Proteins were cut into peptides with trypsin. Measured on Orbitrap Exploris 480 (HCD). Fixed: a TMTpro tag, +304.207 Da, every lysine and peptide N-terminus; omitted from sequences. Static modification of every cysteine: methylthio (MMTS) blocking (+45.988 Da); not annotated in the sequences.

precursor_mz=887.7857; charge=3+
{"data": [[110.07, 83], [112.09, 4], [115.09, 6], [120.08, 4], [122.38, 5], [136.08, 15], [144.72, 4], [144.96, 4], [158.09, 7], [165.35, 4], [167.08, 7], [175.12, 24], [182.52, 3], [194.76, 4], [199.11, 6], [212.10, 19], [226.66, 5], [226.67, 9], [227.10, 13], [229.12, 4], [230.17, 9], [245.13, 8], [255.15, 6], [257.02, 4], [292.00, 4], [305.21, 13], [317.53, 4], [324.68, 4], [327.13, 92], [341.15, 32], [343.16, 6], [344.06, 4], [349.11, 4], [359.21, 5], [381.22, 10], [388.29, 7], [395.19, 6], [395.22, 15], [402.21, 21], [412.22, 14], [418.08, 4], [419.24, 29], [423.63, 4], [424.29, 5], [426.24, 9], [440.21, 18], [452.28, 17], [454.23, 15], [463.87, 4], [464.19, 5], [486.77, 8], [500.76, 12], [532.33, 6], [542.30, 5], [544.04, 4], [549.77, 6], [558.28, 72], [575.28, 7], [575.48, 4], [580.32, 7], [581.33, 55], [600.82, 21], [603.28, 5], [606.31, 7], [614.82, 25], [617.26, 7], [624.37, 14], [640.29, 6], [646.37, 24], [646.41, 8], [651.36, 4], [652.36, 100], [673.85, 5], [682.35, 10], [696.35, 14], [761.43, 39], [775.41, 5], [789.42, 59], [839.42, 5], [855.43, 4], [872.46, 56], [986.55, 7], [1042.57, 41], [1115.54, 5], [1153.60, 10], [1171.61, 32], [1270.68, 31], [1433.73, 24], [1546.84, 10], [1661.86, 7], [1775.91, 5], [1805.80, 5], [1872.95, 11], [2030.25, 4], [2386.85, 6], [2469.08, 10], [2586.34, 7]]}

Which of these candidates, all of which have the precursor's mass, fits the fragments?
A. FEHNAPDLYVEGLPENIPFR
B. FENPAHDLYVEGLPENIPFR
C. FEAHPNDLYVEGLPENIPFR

FEAHPNDLYVEGLPENIPFR, listed as C.

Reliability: 99%
Ion assignments: 652.36 b3 | 327.13 PND internal | 110.07 Imm-H | 558.28 b7++ | 789.42 b4 | 872.46 y7 | 581.33 b2 | 1042.57 y9 | 761.43 a4 | 341.15 PEN internal | 1171.61 y10 | 1270.68 y11 | 419.24 y3 | 614.82 b8++ | 1433.73 y12 | 646.37 y5 | 175.12 y1 | 402.21 y3-NH3 | 212.10 PN internal | 440.21 PNDL internal | 452.28 b1 | 395.22 b4++ | 136.08 Imm-Y | 454.23 LPEN internal | 696.35 b9++ | 624.37 a3 | 305.21 intact tag | 227.10 PE internal | 500.76 b6++ | 1872.95 y16 | 1153.60 y10-H2O | 1546.84 y13 | 245.13 PF internal | 158.09 y1-NH3 | 1661.86 y14 | 606.31 b8-NH3++ | 343.16 NDL internal | 532.33 y4 | 199.11 PE-CO internal | 549.77 b7-NH3++ | 464.19 HPND internal | 424.29 a1 | 775.41 y6 | 603.28 PNDLY internal | 1115.54 b7 | 1775.91 y15 | 855.43 y7-NH3 | 120.08 Imm-F | 229.12 DL internal | 112.09 Imm-R-NH3